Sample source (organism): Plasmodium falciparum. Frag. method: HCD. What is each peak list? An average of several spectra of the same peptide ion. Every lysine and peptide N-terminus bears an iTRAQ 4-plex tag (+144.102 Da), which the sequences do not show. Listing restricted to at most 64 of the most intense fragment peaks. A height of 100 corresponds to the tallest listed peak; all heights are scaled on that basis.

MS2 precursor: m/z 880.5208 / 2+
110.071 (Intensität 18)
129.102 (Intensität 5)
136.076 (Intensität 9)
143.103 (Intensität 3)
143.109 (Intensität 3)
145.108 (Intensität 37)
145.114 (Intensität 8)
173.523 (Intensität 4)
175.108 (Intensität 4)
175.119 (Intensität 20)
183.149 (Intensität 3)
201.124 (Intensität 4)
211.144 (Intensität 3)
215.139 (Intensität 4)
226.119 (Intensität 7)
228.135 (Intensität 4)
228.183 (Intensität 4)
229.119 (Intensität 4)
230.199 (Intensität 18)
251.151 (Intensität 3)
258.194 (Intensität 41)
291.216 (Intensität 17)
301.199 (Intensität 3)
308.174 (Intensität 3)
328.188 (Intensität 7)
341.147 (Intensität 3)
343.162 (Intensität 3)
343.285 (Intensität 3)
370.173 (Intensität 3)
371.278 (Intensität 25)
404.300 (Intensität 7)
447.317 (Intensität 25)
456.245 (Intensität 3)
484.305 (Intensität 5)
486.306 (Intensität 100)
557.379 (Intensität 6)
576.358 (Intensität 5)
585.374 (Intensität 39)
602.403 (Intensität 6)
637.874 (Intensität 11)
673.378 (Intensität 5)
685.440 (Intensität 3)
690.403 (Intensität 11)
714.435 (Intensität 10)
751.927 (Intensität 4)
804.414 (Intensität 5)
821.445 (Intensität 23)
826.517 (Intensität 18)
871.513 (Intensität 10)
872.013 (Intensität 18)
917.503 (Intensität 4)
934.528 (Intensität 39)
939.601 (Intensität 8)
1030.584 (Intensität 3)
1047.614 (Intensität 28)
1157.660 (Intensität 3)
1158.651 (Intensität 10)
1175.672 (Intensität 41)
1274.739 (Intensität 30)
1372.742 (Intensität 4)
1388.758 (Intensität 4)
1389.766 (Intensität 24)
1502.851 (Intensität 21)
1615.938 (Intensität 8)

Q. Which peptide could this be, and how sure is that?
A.
  IIDVQILMNEKR (0.99)

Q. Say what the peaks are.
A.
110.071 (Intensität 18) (?)
129.102 (Intensität 5) (?)
136.076 (Intensität 9) (?)
143.103 (Intensität 3) (?)
143.109 (Intensität 3) (?)
145.108 (Intensität 37) (whole tag)
145.114 (Intensität 8) (?)
173.523 (Intensität 4) (?)
175.108 (Intensität 4) (?)
175.119 (Intensität 20) (y1)
183.149 (Intensität 3) (?)
201.124 (Intensität 4) (int(ID-28))
211.144 (Intensität 3) (?)
215.139 (Intensität 4) (?)
226.119 (Intensität 7) (?)
228.135 (Intensität 4) (int(VQ))
228.183 (Intensität 4) (?)
229.119 (Intensität 4) (int(ID))
230.199 (Intensität 18) (a1)
251.151 (Intensität 3) (?)
258.194 (Intensität 41) (b1)
291.216 (Intensität 17) (?)
301.199 (Intensität 3) (?)
308.174 (Intensität 3) (?)
328.188 (Intensität 7) (int(IDV))
341.147 (Intensität 3) (?)
343.162 (Intensität 3) (int(DVQ))
343.285 (Intensität 3) (a2)
370.173 (Intensität 3) (?)
371.278 (Intensität 25) (b2)
404.300 (Intensität 7) (?)
447.317 (Intensität 25) (y2)
456.245 (Intensität 3) (int(IDVQ))
484.305 (Intensität 5) (?)
486.306 (Intensität 100) (b3)
557.379 (Intensität 6) (a4)
576.358 (Intensität 5) (y3)
585.374 (Intensität 39) (b4)
602.403 (Intensität 6) (?)
637.874 (Intensität 11) (y9^2+)
673.378 (Intensität 5) (y4-17)
685.440 (Intensität 3) (?)
690.403 (Intensität 11) (y4)
714.435 (Intensität 10) (?)
751.927 (Intensität 4) (y11^2+)
804.414 (Intensität 5) (y5-17)
821.445 (Intensität 23) (y5)
826.517 (Intensität 18) (b6)
871.513 (Intensität 10) (parent-18^2+)
872.013 (Intensität 18) (parent-17^2+)
917.503 (Intensität 4) (y6-17)
934.528 (Intensität 39) (y6)
939.601 (Intensität 8) (b7)
1030.584 (Intensität 3) (y7-17)
1047.614 (Intensität 28) (y7)
1157.660 (Intensität 3) (y8-18)
1158.651 (Intensität 10) (y8-17)
1175.672 (Intensität 41) (y8)
1274.739 (Intensität 30) (y9)
1372.742 (Intensität 4) (y10-17)
1388.758 (Intensität 4) (?)
1389.766 (Intensität 24) (y10)
1502.851 (Intensität 21) (y11)
1615.938 (Intensität 8) (?)

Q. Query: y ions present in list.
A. y1, y2, y3, y4, y5, y6, y7, y8, y9, y10 and y11.

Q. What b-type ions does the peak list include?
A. b1, b2, b3, b4, b6 and b7.